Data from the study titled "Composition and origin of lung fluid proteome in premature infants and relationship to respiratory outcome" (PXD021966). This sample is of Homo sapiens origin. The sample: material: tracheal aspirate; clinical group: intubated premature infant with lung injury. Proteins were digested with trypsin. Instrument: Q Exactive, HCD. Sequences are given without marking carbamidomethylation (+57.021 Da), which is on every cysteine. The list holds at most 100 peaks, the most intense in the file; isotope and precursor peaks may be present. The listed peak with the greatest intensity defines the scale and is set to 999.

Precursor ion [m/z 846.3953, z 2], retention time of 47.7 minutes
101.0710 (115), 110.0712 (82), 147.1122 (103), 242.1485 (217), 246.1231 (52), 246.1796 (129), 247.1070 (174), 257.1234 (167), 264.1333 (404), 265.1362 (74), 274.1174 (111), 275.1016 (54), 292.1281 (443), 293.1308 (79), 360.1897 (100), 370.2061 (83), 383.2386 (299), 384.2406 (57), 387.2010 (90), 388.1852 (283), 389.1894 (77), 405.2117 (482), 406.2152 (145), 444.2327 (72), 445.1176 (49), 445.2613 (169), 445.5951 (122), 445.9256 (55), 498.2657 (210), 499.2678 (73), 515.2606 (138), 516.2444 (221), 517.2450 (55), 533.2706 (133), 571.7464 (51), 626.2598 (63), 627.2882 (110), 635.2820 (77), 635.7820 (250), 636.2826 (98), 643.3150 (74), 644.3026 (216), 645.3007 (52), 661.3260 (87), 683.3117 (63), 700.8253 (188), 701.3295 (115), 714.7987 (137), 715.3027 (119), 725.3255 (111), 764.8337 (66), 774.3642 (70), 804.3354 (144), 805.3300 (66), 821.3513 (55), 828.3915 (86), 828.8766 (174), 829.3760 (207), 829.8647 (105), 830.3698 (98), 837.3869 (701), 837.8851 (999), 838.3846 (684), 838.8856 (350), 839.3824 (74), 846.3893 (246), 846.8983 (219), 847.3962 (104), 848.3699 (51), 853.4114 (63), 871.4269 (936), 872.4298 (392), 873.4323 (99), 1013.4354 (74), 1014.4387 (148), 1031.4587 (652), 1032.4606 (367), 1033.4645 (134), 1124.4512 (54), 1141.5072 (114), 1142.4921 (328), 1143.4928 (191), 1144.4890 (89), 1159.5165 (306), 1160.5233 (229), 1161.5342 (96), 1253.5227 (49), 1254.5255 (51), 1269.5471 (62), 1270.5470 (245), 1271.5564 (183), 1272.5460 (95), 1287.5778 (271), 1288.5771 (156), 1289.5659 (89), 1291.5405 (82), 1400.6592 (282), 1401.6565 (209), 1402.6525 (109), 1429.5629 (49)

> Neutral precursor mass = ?
1690.776 Da, calculated as (m/z − 1.00728) × 2.

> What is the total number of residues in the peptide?
Residues: 13.

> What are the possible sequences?
QYLQQCPFEDHVK, 99%

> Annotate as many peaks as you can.
101.0710,a1
110.0712,imm. H
147.1122,y1
242.1485,internal LQ
246.1796,y2
257.1234,internal QQ
264.1333,a2
265.1362,a2 iso1
274.1174,b2-18
275.1016,b2-17
292.1281,b2
293.1308,b2 iso1
370.2061,internal LQQ
383.2386,y3
384.2406,y3 iso1
387.2010,b3-18
388.1852,b3-17
389.1894,b3-17 iso1
405.2117,b3
406.2152,b3 iso1
498.2657,y4
499.2678,y4 iso1
515.2606,b4-18
516.2444,b4-17
517.2450,b4-17 iso1
533.2706,b4
571.7464,y9-17(2+)
635.2820,y10-18(2+)
635.7820,y10-17(2+)
636.2826,y10-17(2+) iso1
643.3150,b5-18
661.3260,b5
700.8253,y11(2+)
701.3295,y11(2+) iso1
714.7987,b11-18(2+)
715.3027,b11-18(2+) iso1
725.3255,internal PFEDHV
764.8337,b12-17(2+)
804.3354,b6-17
821.3513,b6
837.3869,precursor-18(2+)
837.8851,precursor-17(2+)
838.3846,precursor-17(2+) iso1
838.8856,precursor-17(2+) iso2
839.3824,precursor-17(2+) iso3
846.3893,precursor(2+)
846.8983,precursor(2+) iso1
847.3962,precursor(2+) iso2
853.4114,y7-18
871.4269,y7
872.4298,y7 iso1
873.4323,y7 iso2
1013.4354,y8-18
1014.4387,y8-17
1031.4587,y8
1032.4606,y8 iso1
1033.4645,y8 iso2
1141.5072,y9-18
1142.4921,y9-17
1143.4928,y9-17 iso1
1144.4890,y9-17 iso2
1159.5165,y9
1160.5233,y9 iso1
1161.5342,y9 iso2
1270.5470,y10-17
1271.5564,y10-17 iso1
1287.5778,y10
1288.5771,y10 iso1
1291.5405,b10-18
1400.6592,y11
1401.6565,y11 iso1
1402.6525,y11 iso2
1429.5629,b11-17